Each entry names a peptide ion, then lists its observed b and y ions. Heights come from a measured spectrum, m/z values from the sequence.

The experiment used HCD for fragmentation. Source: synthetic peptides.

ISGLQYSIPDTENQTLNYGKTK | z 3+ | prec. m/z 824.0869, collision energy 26
147.113 2 <y1>
201.123 7 <b2>
248.160 4 <y2>
258.145 14 <b3>
371.229 7 <b4>
433.277 4 <y4>
499.287 5 <b5>
583.812 2 <y10++>
596.340 3 <y5>
662.351 5 <b6>
698.857 6 <y12++>
710.383 7 <y6>
749.383 4 <b7>
804.897 100 <y14++>
861.439 18 <y15++>
862.467 6 <b8>
904.955 39 <y16++>
924.515 7 <y8>
986.487 62 <y17++>
1050.516 31 <y18++>
1052.573 2 <y9>
1107.058 5 <y19++>
1135.569 12 <y20++>
1166.616 3 <y10>
1179.085 16 <y21++>
1608.786 15 <y14>

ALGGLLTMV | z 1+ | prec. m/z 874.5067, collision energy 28
185.128 3 <b2>
242.150 1 <b3>
249.127 16 <y2>
299.171 45 <b4>
350.174 9 <y3>
412.255 100 <b5>
463.258 11 <y4>
525.340 37 <b6>
576.343 1 <y5>
626.387 26 <b7>
633.364 1 <y6>
690.385 3 <y7>
757.428 15 <b8>
803.470 1 <y8>

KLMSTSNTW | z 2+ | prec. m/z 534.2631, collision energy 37
205.097 100 <y1>
242.186 13 <b2>
281.157 1 <b5++>
306.145 43 <y2>
373.227 29 <b3>
432.218 1 <b8++>
460.259 13 <b4>
561.307 11 <b5>
648.339 12 <b6>
762.381 22 <b7>
863.429 8 <b8>

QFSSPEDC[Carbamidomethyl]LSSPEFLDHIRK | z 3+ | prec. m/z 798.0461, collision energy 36
147.113 33 <y1>
276.134 14 <b2>
303.214 19 <y2>
416.298 19 <y3>
464.772 13 <y7++>
553.357 100 <y4>
577.819 28 <y9++>
621.336 12 <y10++>
668.384 36 <y5>
781.468 25 <y6>
928.536 33 <y7>
971.970 16 <y16++>
1057.579 16 <y8>
1154.632 85 <y9>
1241.664 33 <y10>
1328.696 46 <y11>
1441.780 13 <y12>

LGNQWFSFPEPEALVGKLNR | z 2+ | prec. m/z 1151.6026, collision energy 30
171.113 1 <b2>
175.119 4 <y1>
285.156 7 <b3>
289.162 4 <y2>
402.246 7 <y3>
413.214 12 <b4>
530.341 4 <y4>
548.827 1 <y10++>
587.362 19 <y5>
599.294 11 <b5>
661.875 4 <y12++>
686.431 8 <y6>
746.362 8 <b6>
799.515 6 <y7>
833.394 5 <b7>
870.552 10 <y8>
980.462 6 <b8>
1096.647 37 <y10>
1206.558 1 <b10>
1225.690 5 <y11>
1322.743 100 <y12>
1432.653 1 <b12>
1469.811 17 <y13>
1556.843 21 <y14>
1703.911 10 <y15>
1889.991 1 <y16>

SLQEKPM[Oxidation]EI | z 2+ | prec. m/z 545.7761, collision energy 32
132.102 15 <y1>
201.123 59 <b2>
261.145 5 <y2>
329.182 12 <b3>
408.180 3 <y3>
445.718 8 <y7++>
458.225 6 <b4>
480.229 1 <b8++>
505.233 100 <y4>
633.328 35 <y5>
762.370 47 <y6>
830.408 6 <b7>
890.429 58 <y7>
959.450 6 <b8>

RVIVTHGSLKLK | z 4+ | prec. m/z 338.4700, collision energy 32
130.102 9 <y3+++>
147.113 54 <y1>
251.192 1 <y4++>
256.177 100 <b2>
260.197 30 <y2>
261.501 3 <y7+++>
294.708 1 <y5++>
323.218 2 <y6++>
353.722 12 <b6++>
369.261 99 <b3>
382.232 22 <b7++>
388.292 11 <y3>
391.748 35 <y7++>
425.748 12 <b8++>
442.272 10 <y8++>
468.329 25 <b4>
491.806 2 <y9++>
501.376 5 <y4>
569.377 19 <b5>
588.408 4 <y5>
645.429 30 <y6>
782.488 5 <y7>
883.536 1 <y8>

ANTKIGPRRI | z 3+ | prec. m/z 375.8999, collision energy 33
186.087 11 <b2>
271.182 1 <y4++>
287.135 1 <b3>
288.203 2 <y2>
299.693 21 <y5++>
356.235 28 <y6++>
420.282 45 <y7++>
470.806 100 <y8++>
497.799 1 <b9++>
527.828 41 <y9++>
541.357 1 <y4>
598.378 5 <y5>
711.462 3 <y6>
839.557 1 <y7>

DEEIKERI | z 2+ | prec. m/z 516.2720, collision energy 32
132.102 2 <y1>
245.077 100 <b2>
273.174 5 <y4++>
288.203 16 <y2>
329.716 17 <y5++>
374.119 74 <b3>
394.237 26 <y6++>
417.246 37 <y3>
450.725 22 <b7++>
458.759 42 <y7++>
487.203 4 <b4>
545.341 88 <y4>
658.425 45 <y5>
744.341 1 <b6>
787.467 29 <y6>
900.442 1 <b7>
916.510 1 <y7>

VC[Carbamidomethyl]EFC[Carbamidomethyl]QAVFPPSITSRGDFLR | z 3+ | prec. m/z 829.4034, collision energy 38
175.119 50 <y1>
260.106 43 <b2>
288.203 4 <y2>
389.149 26 <b3>
435.271 59 <y3>
476.254 2 <y8++>
536.217 4 <b4>
576.312 2 <y10++>
607.320 9 <y5>
624.838 20 <y11++>
673.365 100 <y12++>
746.899 47 <y13++>
796.433 22 <y14++>
831.952 31 <y15++>
895.981 14 <y16++>
975.996 19 <y17++>
1049.531 9 <y18++>
1114.052 4 <y19++>
1248.670 6 <y11>
1345.722 9 <y12>

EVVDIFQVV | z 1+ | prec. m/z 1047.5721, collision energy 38
118.086 7 <y1>
217.155 3 <y2>
229.118 100 <b2>
328.187 35 <b3>
443.214 60 <b4>
492.282 2 <y4>
556.298 9 <b5>
703.366 1 <b6>